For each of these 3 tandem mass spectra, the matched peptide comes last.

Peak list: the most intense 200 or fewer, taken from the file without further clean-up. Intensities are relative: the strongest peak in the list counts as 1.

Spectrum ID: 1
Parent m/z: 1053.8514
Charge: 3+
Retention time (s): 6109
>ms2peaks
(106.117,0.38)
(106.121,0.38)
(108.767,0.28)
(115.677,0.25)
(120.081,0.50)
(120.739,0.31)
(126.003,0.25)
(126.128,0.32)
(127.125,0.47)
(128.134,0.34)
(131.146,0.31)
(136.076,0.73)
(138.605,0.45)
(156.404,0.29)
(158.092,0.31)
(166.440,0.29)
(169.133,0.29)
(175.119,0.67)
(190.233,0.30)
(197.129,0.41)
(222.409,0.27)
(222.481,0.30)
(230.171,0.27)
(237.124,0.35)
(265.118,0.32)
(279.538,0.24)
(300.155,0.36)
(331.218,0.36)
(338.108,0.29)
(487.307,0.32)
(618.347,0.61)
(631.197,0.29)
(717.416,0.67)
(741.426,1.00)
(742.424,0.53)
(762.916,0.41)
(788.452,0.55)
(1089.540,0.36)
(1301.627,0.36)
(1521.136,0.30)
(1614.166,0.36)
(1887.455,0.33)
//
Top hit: [TMT6plex]-TVGMVAGDEETYEVFADLFDPVIQER (0.90)
Matched intensity: 64%; Source protein: Creatine kinase U-type, mitochondrial (CKMT1A, P12532); Measured neutral mass: 3158.532 Da
Peak assignments: 741.426 is y6, 136.076 is Imm-Y, 175.119 is y1, 717.416 is b5, 618.347 is b4, 788.452 is b6, 742.424 is y6 13C, 120.081 is Imm-F, 127.125 is tag reporter, 197.129 is internal-PV, 1301.627 is b11-H2O, 331.218 is b1, 300.155 is internal-ADL, 1089.540 is b9, 237.124 is internal-TY-CO, 128.134 is tag reporter, 265.118 is internal-TY, 487.307 is b3, 126.128 is tag reporter, 158.092 is y1-NH3, 131.146 is tag reporter, 169.133 is internal-PV-CO, 230.171 is tag ion

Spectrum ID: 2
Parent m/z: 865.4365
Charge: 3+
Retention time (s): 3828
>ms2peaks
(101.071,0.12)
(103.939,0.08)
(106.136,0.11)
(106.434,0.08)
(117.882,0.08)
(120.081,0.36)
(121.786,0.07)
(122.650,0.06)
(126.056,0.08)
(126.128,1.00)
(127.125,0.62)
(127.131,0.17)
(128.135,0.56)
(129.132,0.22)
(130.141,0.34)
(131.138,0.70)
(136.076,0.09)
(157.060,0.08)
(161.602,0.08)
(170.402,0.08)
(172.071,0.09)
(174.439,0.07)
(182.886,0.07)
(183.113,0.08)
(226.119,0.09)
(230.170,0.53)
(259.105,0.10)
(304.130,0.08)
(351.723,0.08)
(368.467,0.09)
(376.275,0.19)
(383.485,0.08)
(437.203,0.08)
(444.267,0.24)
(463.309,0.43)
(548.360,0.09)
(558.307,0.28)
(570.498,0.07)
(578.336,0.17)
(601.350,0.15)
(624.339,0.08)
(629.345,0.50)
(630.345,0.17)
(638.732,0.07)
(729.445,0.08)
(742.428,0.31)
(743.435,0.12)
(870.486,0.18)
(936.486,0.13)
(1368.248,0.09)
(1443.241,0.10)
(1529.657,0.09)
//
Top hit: [TMT6plex]-VDNALQSGNSQESVTEQDSK[TMT6plex] (0.90)
Matched intensity: 73%; Measured neutral mass: 2593.288 Da
Peak assignments: 126.128 is tag reporter, 131.138 is tag reporter, 127.125 is tag reporter, 128.135 is tag reporter, 230.170 is tag ion, 629.345 is b4, 463.309 is y2, 130.141 is tag reporter, 742.428 is b5, 558.307 is b3, 444.267 is b2, 129.132 is tag reporter, 376.275 is y1, 870.486 is b6, 127.131 is tag reporter, 630.345 is b4 13C, 578.336 is y3, 601.350 is a4, 936.486 is y6, 101.071 is Imm-Q, 743.435 is b5 13C, 259.105 is internal-SGN, 172.071 is internal-GN

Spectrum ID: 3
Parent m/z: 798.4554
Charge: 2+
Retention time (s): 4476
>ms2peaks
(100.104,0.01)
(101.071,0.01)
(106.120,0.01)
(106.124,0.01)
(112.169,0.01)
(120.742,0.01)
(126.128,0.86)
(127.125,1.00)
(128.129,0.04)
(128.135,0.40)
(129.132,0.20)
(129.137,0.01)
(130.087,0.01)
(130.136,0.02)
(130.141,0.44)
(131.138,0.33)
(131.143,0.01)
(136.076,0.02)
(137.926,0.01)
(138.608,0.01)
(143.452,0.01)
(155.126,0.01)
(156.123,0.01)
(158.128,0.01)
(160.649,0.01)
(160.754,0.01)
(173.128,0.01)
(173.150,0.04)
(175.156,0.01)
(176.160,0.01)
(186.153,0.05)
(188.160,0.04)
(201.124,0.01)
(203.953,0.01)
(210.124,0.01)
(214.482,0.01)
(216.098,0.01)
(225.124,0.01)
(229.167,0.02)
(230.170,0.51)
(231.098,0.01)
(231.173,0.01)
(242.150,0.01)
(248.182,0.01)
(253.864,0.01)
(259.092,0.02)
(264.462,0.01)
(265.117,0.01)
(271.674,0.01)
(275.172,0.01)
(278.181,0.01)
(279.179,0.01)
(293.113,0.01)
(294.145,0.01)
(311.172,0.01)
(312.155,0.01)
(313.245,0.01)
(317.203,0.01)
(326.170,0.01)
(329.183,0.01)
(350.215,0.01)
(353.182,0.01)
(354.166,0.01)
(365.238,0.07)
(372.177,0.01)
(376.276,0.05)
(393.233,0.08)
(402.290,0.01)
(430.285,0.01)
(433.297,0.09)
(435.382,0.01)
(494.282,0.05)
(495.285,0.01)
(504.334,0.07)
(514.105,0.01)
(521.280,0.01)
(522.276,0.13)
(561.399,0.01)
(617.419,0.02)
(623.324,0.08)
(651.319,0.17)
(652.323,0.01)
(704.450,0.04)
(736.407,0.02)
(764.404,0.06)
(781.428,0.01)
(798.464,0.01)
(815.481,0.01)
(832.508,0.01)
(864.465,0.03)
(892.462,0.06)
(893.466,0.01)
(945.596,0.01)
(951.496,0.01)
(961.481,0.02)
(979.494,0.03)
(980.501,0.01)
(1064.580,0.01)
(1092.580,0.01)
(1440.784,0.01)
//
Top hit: [TMT6plex]-YEELQSLAGK[TMT6plex] (0.99)
Matched intensity: 92%; Source protein: Keratin, type II cytoskeletal 8 (KRT8, P05787); Measured neutral mass: 1594.896 Da
Peak assignments: 127.125 is tag reporter, 126.128 is tag reporter, 230.170 is tag ion, 130.141 is tag reporter, 128.135 is tag reporter, 131.138 is tag reporter, 129.132 is tag reporter, 651.319 is b3, 522.276 is b2, 433.297 is y2, 393.233 is b1, 623.324 is a3, 365.238 is a1, 504.334 is y3, 764.404 is b4, 892.462 is b5, 494.282 is a2, 376.276 is y1, 128.129 is tag reporter, 704.450 is y5, 979.494 is b6, 864.465 is a5, 259.092 is internal-EE, 736.407 is a4, 617.419 is y4, 961.481 is b6-H2O, 130.136 is tag reporter, 136.076 is Imm-Y, 311.172 is internal-LQS-H2O, 945.596 is y7, 951.496 is a6, 129.137 is tag reporter, 652.323 is b3 13C, 101.071 is Imm-Q, 832.508 is y6, 216.098 is internal-QS, 231.173 is tag ion 13C, 354.166 is internal-EEL-H2O, 893.466 is b5 13C, 242.150 is internal-LQ, 1064.580 is a7, 815.481 is y6-NH3, 1092.580 is b7, 131.143 is tag reporter, 329.183 is internal-LQS, 495.285 is a2 13C, 231.098 is internal-EE-CO, 372.177 is internal-EEL, 201.124 is internal-SL, 980.501 is b6 13C, 173.128 is internal-SL-CO

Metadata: Sample species: Homo sapiens. HEK293 cells transfected with myc-PMP22 variants; anti-myc co-IP from CHAPS lysates, chloroform/methanol precipitation, trypsin digestion, TMT 6-plex labelling; MudPIT LC-MS/MS on Q Exactive HF or Exploris 480, DDA HCD. Experimental condition: strain: HEK293; material: cell lysate; treatment: anti-myc co-immunoprecipitation (PMP22 bait); extract: anti-myc immunoprecipitate; method: TMT 6-plex, MudPIT LC-MS/MS. Digestion of the proteins employed trypsin. For these spectra the fragmentation method was HCD.